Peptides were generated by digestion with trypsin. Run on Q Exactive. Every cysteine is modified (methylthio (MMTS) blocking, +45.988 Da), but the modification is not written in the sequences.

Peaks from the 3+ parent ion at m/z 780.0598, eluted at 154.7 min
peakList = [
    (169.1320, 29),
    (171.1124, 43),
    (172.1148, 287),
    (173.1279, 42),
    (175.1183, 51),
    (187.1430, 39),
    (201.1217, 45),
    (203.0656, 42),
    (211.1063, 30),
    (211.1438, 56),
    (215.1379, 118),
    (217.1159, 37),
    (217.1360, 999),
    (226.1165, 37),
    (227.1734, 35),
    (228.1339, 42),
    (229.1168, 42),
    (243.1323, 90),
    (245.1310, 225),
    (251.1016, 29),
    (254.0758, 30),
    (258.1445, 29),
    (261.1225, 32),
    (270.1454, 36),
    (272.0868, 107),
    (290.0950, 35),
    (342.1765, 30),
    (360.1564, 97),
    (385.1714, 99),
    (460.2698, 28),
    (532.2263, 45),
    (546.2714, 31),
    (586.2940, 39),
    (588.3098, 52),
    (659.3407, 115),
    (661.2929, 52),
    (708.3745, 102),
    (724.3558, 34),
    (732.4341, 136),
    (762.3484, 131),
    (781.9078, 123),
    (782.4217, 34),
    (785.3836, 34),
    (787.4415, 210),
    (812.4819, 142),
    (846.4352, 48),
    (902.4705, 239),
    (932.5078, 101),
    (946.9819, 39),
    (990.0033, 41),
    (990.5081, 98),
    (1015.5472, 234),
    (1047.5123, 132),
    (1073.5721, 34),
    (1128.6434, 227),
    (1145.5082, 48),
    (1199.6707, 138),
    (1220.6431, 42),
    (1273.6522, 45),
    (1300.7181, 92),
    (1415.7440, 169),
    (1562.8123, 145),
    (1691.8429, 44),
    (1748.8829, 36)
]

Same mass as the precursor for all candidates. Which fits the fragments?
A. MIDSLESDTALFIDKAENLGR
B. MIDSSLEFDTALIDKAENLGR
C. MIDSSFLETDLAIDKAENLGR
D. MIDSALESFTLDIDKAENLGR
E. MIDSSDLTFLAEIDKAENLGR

The answer is MIDSSLEFDTALIDKAENLGR, option B. Looking at matched b and y ions, we get 12 for A, 19 for B, 13 for C, 10 for D and 11 for E.

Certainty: firm, 99%
Peak identities:
- 171.1124: LG internal
- 173.1279: SL-CO internal
- 175.1183: y1
- 201.1217: SL internal
- 203.0656: DS internal
- 215.1379: LE-CO internal
- 217.1360: a2
- 227.1734: LI internal
- 228.1339: NL internal
- 229.1168: ID internal
- 243.1323: LE internal
- 245.1310: b2
- 272.0868: DSS-H2O internal
- 290.0950: DSS internal
- 360.1564: b3
- 588.3098: y5
- 659.3407: y6
- 708.3745: y13^2
- 781.9078: y14^2
- 787.4415: y7
- 846.4352: y15^2
- 902.4705: y8
- 990.0033: y18^2
- 1015.5472: y9
- 1047.5123: y19^2
- 1128.6434: y10
- 1199.6707: y11
- 1300.7181: y12
- 1415.7440: y13
- 1562.8123: y14
- 1691.8429: y15